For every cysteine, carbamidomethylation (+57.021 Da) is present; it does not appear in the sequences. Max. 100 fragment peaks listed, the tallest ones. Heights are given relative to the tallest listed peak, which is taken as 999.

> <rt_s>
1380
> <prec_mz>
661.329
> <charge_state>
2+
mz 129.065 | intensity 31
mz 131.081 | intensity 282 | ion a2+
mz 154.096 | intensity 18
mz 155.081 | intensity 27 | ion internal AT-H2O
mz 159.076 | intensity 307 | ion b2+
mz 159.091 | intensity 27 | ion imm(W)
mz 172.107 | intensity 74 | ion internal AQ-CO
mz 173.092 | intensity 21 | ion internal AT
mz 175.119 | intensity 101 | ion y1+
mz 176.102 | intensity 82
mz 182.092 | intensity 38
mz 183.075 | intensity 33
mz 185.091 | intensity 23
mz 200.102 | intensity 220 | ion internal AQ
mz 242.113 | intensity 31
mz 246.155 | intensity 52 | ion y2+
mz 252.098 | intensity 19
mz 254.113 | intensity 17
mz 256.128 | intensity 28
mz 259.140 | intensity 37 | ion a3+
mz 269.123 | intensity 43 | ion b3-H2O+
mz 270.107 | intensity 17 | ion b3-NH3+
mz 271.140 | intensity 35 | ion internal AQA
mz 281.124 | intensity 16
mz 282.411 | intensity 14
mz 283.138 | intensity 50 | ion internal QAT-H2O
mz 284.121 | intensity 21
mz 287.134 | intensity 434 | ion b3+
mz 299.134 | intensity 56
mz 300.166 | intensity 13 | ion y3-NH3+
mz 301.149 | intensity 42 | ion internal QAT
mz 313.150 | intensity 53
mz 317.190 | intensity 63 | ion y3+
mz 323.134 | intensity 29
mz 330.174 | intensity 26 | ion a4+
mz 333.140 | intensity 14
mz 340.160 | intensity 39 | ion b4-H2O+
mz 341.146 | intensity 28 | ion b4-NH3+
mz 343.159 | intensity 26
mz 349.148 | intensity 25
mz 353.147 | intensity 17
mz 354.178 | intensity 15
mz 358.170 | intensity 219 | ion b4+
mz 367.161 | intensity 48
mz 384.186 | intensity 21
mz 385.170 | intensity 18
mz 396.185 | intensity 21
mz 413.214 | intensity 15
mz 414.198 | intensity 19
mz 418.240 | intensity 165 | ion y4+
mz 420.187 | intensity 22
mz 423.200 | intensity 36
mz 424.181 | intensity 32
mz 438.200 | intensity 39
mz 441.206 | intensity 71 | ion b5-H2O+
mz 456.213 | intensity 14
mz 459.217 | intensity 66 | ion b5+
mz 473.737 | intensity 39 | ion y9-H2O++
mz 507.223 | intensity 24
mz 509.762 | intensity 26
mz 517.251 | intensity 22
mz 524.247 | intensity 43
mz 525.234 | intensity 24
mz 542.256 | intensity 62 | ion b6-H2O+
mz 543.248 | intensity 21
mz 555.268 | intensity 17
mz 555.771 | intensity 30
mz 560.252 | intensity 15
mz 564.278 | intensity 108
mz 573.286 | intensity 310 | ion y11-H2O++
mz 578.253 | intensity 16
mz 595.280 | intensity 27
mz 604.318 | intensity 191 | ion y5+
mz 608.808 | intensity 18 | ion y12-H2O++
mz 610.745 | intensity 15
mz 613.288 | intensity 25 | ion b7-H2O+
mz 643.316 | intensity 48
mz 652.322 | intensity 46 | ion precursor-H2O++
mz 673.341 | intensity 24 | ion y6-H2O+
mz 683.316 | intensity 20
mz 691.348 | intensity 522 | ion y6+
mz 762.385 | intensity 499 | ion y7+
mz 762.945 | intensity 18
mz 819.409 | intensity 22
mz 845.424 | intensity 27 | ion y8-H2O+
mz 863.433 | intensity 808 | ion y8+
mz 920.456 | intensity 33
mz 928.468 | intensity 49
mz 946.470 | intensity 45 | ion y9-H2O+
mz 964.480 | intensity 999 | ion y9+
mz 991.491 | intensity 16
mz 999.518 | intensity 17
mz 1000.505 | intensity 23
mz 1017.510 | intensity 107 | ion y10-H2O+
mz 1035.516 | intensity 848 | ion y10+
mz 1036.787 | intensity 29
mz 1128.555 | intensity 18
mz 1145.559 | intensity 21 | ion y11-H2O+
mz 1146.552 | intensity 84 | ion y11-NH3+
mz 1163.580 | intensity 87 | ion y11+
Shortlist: {"SAQATTASWTAAR": "99%"}
Mods: none
Share of listed intensity explained: 82%
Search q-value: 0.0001
Protein match: FACT complex subunit spt-16 (spt-16, Q9N5R9)
Species: Caenorhabditis elegans
Observed mass: 1320.643 Da

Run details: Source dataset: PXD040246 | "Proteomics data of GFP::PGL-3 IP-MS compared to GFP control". Sample source (organism): Caenorhabditis elegans. Conditions of this sample: material: embryos; treatment: heat stress (26 °C); extract: GFP-Trap immunoprecipitation. The peptides come from proteins digested with trypsin. Fragment spectra were generated by HCD and measured on Orbitrap Exploris 480.